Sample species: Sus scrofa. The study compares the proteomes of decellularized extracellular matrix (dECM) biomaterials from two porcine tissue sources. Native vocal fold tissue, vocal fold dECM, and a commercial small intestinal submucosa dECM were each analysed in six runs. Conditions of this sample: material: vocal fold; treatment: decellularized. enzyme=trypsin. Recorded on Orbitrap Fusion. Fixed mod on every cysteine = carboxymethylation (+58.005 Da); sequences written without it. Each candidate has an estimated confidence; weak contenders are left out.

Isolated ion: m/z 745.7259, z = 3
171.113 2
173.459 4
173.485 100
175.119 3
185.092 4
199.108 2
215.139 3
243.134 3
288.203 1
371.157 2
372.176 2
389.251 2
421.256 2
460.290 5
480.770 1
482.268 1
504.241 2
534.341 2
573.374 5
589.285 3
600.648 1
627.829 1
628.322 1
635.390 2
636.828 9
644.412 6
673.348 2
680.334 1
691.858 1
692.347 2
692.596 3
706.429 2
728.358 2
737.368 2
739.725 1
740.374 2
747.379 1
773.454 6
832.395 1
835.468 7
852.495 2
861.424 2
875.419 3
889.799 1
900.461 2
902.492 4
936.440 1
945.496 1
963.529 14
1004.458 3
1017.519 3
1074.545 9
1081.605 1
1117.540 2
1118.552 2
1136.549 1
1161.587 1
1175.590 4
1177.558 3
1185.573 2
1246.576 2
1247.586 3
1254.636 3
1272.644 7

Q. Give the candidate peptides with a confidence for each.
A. AVLHLTAEQPTGDEEALATIR
Chance of being right: 0.99

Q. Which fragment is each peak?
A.
171.113 → b(2)
175.119 → y(1)
288.203 → y(2)
371.157 → PTGD internal
389.251 → y(3)
421.256 → b(4)
460.290 → y(4)
482.268 → b(9)²⁺
534.341 → b(5)
573.374 → y(5)
627.829 → y(12)-H2O²⁺
635.390 → b(6)
636.828 → y(12)²⁺
644.412 → y(6)
691.858 → y(13)-H2O²⁺
692.347 → y(13)-NH3²⁺
706.429 → b(7)
739.725 → prec-H2O³⁺
773.454 → y(7)
835.468 → b(8)
902.492 → y(8)
963.529 → b(9)
1017.519 → y(9)
1074.545 → y(10)
1175.590 → y(11)
1254.636 → y(12)-H2O
1272.644 → y(12)

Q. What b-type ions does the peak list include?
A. b2, b4, b5, b6, b7, b8 and b9.

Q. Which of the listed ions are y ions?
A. y1, y2, y3, y4, y5, y6, y7, y8, y9, y10, y11 and y12.

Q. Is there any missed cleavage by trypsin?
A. Count: 0.

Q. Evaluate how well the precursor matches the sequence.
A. The calculated m/z equals 745.7254; accordingly, the error equals +0.7 ppm.